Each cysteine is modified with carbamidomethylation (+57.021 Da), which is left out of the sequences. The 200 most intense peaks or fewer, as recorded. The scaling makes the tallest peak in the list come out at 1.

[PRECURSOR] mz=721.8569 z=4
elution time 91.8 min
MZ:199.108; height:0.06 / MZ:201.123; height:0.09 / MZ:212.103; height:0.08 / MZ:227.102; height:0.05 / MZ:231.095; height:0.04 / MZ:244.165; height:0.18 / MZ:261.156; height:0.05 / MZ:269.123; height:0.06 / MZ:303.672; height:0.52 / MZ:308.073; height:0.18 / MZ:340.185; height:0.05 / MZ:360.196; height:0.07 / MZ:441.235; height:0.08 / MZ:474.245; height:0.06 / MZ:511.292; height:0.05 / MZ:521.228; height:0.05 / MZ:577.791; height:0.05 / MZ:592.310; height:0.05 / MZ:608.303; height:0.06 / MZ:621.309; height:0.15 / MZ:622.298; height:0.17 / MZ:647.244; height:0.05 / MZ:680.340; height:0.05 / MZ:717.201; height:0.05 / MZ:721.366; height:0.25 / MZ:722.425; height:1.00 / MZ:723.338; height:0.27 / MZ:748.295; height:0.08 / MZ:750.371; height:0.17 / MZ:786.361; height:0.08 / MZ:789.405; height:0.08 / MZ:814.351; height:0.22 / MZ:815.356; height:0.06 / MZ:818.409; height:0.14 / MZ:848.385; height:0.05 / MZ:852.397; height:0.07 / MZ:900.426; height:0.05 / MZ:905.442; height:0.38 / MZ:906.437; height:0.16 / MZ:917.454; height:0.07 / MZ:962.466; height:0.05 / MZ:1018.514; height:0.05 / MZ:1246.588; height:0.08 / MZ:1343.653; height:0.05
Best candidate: M(ox)CPIETPEGPNIGLINNLSSYGHLNK
Confidence: probable
Chemical formula: C124H198N34O41S2
Matched intensity: 22%
Backbone bonds with an ion: 10 of 25
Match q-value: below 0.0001
Organism: Streptococcus mutans
Measured neutral mass: 2883.398 Da
Matched peaks: y2 261.156, y4 511.292, y7 818.409, y8 905.442, y9 1018.514, y9^3 340.185, y11 1246.588, y12^2 680.340, b2 308.073, b5 647.244, b6 748.295, internal GPN 269.123, internal PEGPNI 608.303

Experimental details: Sample source (organism): Streptococcus mutans serotype C. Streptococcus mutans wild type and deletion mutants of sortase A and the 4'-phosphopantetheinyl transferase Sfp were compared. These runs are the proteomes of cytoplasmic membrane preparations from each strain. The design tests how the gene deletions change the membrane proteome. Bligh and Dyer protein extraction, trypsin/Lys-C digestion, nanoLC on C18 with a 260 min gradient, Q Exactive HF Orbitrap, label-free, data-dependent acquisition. Experimental condition: material: cytoplasmic membrane; medium: Terleckyj defined medium; genotype: wild type. The proteins had been digested by trypsin. The measurements were made on Q Exactive HF.